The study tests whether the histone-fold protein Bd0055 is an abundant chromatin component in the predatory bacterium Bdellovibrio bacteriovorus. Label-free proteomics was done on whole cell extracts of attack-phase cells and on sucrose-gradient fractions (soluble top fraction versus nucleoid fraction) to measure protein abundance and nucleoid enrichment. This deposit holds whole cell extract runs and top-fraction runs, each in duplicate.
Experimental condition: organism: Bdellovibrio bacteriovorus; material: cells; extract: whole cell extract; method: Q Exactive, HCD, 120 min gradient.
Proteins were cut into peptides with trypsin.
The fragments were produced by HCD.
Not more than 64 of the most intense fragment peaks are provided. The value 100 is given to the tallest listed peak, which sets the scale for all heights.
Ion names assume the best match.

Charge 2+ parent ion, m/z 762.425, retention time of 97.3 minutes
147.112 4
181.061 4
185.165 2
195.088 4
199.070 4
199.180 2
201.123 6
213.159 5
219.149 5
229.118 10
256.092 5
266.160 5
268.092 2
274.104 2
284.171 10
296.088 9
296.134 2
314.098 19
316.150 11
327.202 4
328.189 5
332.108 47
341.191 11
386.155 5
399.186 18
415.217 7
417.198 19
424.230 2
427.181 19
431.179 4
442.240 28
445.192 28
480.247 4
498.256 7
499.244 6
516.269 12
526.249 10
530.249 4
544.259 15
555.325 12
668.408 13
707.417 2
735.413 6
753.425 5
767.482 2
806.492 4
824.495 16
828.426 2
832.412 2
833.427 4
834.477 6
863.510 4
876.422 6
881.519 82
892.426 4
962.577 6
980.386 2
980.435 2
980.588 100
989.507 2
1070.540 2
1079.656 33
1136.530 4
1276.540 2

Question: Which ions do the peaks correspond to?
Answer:
147.112 y1 +K
284.171 y2 +H
341.191 y3 +G
442.240 y4 +T
555.325 y5 +I
668.408 y6 +L
767.482 y7 +V
824.495 y8 +G
881.519 y9 +G
980.588 y10 +V
1079.656 y11 +V
332.108 b3 +ESD
445.192 b4 +L
544.259 b5 +V
266.160 y2-H2O
424.230 y4-H2O
806.492 y8-H2O
863.510 y9-H2O
962.577 y10-H2O
199.070 b2-H2O
314.098 b3-H2O
427.181 b4-H2O
526.249 b5-H2O
417.198 a4
516.269 a5
753.425 prec-H2O++
185.165 internal LV-CO
195.088 internal GH
201.123 internal DL-CO
213.159 internal LV
229.118 internal DL
296.134 internal TGH
316.150 internal SDL
327.202 internal GGVL
415.217 internal SDLV

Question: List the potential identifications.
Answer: ESDLVVGGVLITGHK, secure

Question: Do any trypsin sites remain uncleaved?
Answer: No missed cleavages.

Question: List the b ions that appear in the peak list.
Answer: b3, b4 and b5.

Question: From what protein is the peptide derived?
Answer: Alanine dehydrogenase (B9G79_06870, A0A1Z3N754, Bdellovibrio bacteriovorus), residues 231 to 245.